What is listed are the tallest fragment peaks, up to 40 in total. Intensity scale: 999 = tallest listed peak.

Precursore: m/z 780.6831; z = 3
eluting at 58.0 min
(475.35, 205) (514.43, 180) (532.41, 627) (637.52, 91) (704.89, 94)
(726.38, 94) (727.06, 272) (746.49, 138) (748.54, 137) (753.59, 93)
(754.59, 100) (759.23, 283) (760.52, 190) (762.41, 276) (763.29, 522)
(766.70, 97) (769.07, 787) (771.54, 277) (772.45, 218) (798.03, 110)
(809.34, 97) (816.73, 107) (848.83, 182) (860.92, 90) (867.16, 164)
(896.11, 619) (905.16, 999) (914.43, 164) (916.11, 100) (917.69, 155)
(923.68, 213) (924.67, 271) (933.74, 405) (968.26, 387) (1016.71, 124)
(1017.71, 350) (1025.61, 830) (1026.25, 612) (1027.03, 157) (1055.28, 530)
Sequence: M[Oxidation]FYHQPSDAEWDATLGSVGGR, high
PTMs: oxidation on M1; Chemical formula: C102H146N28O34S; Intensity explained: 43%; Cleavages seen: 9 of 20; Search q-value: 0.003; Order not shown by the fragments: M1-Q5, P6-W11, S17-V18, G20-R21
Peak assignments:
- b15++, 905.16
- y6+, 532.41
- b15-H2O++, 896.11
- b18++, 1026.25
- b19++, 1055.28
- b16++, 933.74
- b12++, 762.41
- y5+, 475.35
- b14++, 848.83
- y8+, 746.49
- b13++, 798.03
- y16++, 809.34
- b11++, 704.89

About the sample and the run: The biological material was derived from Magallana gigas. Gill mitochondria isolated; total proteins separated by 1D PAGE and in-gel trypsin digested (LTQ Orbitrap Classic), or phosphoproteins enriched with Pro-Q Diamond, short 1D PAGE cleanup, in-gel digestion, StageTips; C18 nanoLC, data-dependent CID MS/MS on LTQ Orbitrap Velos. The sample: material: gill mitochondria. Digestion enzyme: trypsin. For these spectra the fragmentation method was CID. Expect fragment mass errors of up to 0.5 m/z.